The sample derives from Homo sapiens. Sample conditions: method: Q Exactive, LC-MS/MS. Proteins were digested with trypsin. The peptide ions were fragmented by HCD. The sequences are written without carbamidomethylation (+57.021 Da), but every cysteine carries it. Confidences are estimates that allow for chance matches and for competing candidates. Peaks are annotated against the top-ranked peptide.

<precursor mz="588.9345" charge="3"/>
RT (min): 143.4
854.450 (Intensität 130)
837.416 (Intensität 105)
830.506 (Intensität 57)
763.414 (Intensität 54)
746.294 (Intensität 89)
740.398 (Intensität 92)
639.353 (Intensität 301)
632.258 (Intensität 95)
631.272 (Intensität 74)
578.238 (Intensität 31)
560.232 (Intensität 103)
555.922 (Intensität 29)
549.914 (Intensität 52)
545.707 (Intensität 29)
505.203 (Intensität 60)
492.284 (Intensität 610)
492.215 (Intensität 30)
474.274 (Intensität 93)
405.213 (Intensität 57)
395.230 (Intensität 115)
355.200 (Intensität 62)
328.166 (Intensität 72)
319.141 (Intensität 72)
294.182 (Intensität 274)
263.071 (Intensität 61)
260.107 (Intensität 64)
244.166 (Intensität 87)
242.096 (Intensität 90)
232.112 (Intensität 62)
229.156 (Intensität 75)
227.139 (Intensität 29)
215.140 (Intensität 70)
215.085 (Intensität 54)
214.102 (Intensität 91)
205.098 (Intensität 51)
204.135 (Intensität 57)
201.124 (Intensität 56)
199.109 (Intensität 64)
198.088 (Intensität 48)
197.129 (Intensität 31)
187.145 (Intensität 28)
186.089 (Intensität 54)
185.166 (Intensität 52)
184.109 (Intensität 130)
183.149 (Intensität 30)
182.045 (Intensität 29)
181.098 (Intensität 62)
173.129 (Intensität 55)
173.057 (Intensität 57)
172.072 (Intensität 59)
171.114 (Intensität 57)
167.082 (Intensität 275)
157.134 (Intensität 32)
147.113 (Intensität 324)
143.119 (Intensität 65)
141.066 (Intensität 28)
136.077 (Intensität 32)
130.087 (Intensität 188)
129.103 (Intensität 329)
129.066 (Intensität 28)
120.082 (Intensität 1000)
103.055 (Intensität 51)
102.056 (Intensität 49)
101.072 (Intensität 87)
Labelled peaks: {"147.113": "y1", "294.182": "y2", "395.230": "y3", "492.284": "y4", "639.353": "y5", "740.398": "y6", "854.450": "y7", "260.107": "b2", "578.238": "b5", "129.103": "y1-H2O", "130.087": "y1-NH3", "474.274": "y4-H2O", "837.416": "y7-NH3", "242.096": "b2-H2O", "560.232": "b5-H2O", "631.272": "b6-H2O", "632.258": "b6-NH3", "746.294": "b7-H2O", "101.072": "a1", "232.112": "a2", "171.114": "int. PT-CO", "172.072": "int. GN", "181.098": "int. PT-H2O", "186.089": "int. NA", "199.109": "int. PT", "205.098": "int. FG", "263.071": "int. DM(ox)", "319.141": "int. FGN", "120.082": "immonium F"}
Possible sequences:
1) QMFGNADM(ox)NTFPTFK [very high, 99%]
Modified residues: oxidation on M8 | Calculated monoisotopic mass: 1763.7647 Da | Intensity explained: 70% | Measured neutral mass: 1763.782 Da | Residues whose order the peaks leave open: Q1-M2, F3-N5, A6-M8